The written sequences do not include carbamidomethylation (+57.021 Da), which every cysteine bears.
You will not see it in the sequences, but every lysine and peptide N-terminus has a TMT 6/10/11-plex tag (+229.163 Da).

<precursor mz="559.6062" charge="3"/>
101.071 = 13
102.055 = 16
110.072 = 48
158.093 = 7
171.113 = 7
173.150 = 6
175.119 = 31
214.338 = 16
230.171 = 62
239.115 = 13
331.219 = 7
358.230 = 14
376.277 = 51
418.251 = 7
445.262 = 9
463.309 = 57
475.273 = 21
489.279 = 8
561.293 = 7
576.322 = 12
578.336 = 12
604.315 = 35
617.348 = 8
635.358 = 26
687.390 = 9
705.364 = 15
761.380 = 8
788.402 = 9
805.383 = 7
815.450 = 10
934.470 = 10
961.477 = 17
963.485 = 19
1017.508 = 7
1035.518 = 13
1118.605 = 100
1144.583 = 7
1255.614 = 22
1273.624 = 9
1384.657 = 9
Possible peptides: {"QSDSQPNSDNLSR": "90%"}
Modified residues: only the fixed ones
Calculated monoisotopic mass: 1675.7964 Da
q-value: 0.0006
Taxon: Homo sapiens
Measured neutral mass: 1675.797 Da
Peak annotations:
y1	175.119
y4	489.279
y7	805.383
b1	358.230
b2	445.262
y1-NH3	158.093
imm Q	101.071
cleaved tag	230.171

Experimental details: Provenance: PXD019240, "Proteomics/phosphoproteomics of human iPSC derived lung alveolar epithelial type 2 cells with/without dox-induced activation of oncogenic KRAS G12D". The origin of the sample is Homo sapiens. Experimental condition: strain: iPSC line with NKX2-1 GFP and SFTPC tdTomato reporters; material: iPSC-derived alveolar epithelial type 2 cells; genotype: doxycycline-inducible KRAS G12D in AAVS1; extract: whole proteome; tmt mix: doxycycline vs vehicle. The sample was digested using trypsin. Run on Q Exactive HF-X. Fragments with a clear isotope pattern were recalculated as singly charged ions.